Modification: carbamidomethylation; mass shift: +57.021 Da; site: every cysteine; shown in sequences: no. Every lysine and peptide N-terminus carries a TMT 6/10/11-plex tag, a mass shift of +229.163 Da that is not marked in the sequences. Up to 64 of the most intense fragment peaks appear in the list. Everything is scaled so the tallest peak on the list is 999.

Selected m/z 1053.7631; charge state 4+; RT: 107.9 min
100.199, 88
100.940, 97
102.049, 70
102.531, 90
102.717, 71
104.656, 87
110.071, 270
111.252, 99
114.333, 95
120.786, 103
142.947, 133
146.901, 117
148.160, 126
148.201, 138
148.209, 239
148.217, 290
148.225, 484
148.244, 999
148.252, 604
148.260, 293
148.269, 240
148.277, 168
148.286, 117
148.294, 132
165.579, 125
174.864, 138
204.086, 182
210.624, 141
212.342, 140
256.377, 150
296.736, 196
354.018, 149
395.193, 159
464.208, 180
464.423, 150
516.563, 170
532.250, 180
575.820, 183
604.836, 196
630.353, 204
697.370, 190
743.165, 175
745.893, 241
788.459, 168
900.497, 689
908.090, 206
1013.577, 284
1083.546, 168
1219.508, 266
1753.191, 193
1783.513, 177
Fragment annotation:
  1219.508 y10
  908.090 y24+++
  900.497 b7
  1013.577 b8
  575.820 b9++
  697.370 b12++
  745.893 b13++
  395.193 int(PPAE)
  532.250 int(PPAEH)
  110.071 Imm-H
Call: SAAVINDLHGEGPPPPVPPAEHPNPCLPGYEPDEQER, probability 60%

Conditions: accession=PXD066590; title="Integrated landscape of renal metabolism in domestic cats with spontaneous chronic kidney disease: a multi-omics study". The sample is from Felis catus. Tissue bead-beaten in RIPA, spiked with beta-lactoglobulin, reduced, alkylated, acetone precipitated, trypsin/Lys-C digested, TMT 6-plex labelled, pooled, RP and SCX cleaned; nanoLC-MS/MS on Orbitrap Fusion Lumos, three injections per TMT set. Conditions of this sample: material: kidney cortex. Protein digestion was performed with trypsin. The instrument used was Orbitrap Fusion Lumos.